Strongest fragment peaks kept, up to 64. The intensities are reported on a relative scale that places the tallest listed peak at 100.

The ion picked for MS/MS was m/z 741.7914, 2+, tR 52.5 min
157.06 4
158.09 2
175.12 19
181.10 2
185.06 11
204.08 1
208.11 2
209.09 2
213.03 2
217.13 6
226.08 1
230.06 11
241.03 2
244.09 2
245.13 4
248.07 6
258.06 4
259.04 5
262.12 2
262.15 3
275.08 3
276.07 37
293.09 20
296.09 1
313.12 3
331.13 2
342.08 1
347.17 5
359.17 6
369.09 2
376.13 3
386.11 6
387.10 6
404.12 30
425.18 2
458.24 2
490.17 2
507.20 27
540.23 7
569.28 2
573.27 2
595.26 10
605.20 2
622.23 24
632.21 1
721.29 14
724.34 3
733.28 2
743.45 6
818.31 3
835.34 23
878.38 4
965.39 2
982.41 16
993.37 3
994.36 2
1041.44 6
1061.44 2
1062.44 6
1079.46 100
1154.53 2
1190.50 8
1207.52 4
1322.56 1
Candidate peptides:
- C[Carbamidomethyl]DQPFNVDC[Carbamidomethyl]GDR - 0.99
Modified residues: carbamidomethylation on C1 and carbamidomethylation on C9
Molecular formula: C58H87N19O23S2
Calculated mass: 1481.5664 Da
Precursor mass error: +1.3 ppm
Share of listed intensity explained: 78%
Precursor neutral mass: 1481.568 Da
Residues whose order the peaks leave open: C1-D2, G10-D11
Fragment assignments: 175.12 y1, 347.17 y3, 507.20 y4, 622.23 y5, 721.29 y6, 835.34 y7, 982.41 y8, 1079.46 y9, 540.23 y9(2+), 1207.52 y10, 276.07 b2, 404.12 b3, 158.09 y1-NH3, 490.17 y4-NH3, 605.20 y5-NH3, 818.31 y7-NH3, 965.39 y8-NH3, 1061.44 y9-H2O, 1062.44 y9-NH3, 1190.50 y10-NH3, 595.26 y10-H2O(2+), 258.06 b2-H2O, 386.11 b3-H2O, 387.10 b3-NH3, 248.07 a2, 376.13 a3, 733.28 precursor-NH3(2+), 217.13 internal PF-CO, 244.09 internal DQ, 245.13 internal PF, 262.12 internal FN, 359.17 internal PFN, 458.24 internal PFNV, 573.27 internal PFNVD

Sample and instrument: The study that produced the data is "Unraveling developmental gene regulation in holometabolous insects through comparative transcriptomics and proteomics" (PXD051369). The sample was prepared from Bombyx mori. The sample: material: whole animal; time: pupa, day 3 post-pupation; stage: pupa. Digestion: trypsin. Which instrument and fragmentation? Orbitrap Exploris 480 and HCD.